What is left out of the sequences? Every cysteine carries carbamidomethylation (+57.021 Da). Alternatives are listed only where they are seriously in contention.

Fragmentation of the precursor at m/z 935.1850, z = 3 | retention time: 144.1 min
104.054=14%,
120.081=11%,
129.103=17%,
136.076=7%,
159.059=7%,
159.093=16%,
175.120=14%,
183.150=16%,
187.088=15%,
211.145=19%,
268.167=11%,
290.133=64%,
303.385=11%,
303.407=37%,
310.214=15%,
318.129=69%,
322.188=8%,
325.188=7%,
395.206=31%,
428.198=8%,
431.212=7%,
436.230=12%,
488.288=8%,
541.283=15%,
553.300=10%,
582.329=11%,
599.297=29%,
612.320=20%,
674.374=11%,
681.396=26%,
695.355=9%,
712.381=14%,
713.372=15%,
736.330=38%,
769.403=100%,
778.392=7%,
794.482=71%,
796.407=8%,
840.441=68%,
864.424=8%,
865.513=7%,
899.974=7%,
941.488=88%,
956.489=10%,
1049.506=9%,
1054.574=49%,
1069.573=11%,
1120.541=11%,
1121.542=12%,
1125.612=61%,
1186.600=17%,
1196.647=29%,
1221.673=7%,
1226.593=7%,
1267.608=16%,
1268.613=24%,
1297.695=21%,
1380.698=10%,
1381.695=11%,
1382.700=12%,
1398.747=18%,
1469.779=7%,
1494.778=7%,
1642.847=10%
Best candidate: IKENPLVPLGCLATTAALTAGLYNFR
How sure: 98%
Monoisotopic mass: 2802.5102 Da
Backbone bonds with an ion: 17 of 25
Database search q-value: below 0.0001
Taxon: Drosophila melanogaster
Annotation:
120.08,Imm-F
136.08,Imm-Y
175.12,y1
183.15,internal-PL-CO
211.15,internal-PL
268.17,internal-PLG
310.21,internal-PLV
322.19,y2
325.19,internal-NPL
428.20,internal-PLGC
436.23,y3
541.28,internal-PLGCL
582.33,b5
599.30,y4
612.32,internal-PLGCLA
695.36,y5-NH3
712.38,y5
769.40,y6
794.48,b7
840.44,y7
941.49,y8
1054.57,y9
1125.61,y10
1196.65,y11
1221.67,b11
1297.70,y12
1398.75,y13
1469.78,y14
Probable second peptide in the scan: MWISNSDVAGVFLIFANAKPEDGYR (3+, m/z 934.14): b2 318.13, y3 395.21, b3 431.21, y6 736.33, y7 864.42, y9 1049.51, y10 1120.54, y11 1267.61, y12 1380.70

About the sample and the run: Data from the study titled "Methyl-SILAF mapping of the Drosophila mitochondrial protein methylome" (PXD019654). Source species: Drosophila melanogaster. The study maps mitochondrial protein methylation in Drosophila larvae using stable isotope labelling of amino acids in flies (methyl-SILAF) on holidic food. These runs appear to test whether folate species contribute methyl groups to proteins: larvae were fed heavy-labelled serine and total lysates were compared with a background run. Peptides were produced with trypsin as the protease. Tandem mass spectra were obtained by HCD.